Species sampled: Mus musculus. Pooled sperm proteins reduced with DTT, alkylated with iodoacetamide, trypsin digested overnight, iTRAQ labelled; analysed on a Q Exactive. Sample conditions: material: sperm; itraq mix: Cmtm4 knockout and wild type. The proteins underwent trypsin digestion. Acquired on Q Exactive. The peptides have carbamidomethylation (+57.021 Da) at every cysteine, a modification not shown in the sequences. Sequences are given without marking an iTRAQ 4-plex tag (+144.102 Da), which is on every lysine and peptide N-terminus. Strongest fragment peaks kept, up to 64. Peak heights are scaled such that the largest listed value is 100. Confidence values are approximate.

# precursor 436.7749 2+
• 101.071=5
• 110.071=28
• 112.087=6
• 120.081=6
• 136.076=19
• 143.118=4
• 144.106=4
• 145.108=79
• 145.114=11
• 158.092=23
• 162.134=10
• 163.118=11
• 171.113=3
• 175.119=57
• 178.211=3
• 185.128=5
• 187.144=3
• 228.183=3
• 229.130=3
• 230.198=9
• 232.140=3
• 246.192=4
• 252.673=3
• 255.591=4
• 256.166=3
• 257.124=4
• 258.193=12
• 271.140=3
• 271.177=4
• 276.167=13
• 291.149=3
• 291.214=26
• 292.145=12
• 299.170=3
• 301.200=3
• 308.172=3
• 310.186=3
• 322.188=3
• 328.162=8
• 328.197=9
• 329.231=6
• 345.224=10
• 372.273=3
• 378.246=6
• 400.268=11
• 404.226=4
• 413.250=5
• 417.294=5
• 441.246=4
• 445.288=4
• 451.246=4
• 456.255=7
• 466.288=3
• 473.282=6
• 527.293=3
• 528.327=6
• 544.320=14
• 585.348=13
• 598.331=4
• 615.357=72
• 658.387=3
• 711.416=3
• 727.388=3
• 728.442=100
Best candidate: IAAQGIR, probability 98%
Elemental formula: C35[13C]3H69N12[15N]O10
Monoisotopic mass: 871.5361 Da
Matched intensity: 52%
Cleavages seen: 6 of 6
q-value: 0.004
Assignments: y1 +R = 175.12, y3 +GI = 345.22, y4 +Q = 473.28, y5 +A = 544.32, y6 +A = 615.36, b1 +I = 258.19, b2 +A = 329.23, b3 +A = 400.27, b4 +Q = 528.33, b5 +G = 585.35, y1-NH3 = 158.09, y2-NH3 = 271.18, y3-NH3 = 328.20, y4-NH3 = 456.26, y5-NH3 = 527.29, y6-NH3 = 598.33, a1 = 230.20, a3 = 372.27, AQG internal = 257.12, AAQ internal = 271.14, QGI internal = 299.17, AAQG internal = 328.16, Imm-Q = 101.07, Imm-R-NH3 = 112.09, intact tag = 145.11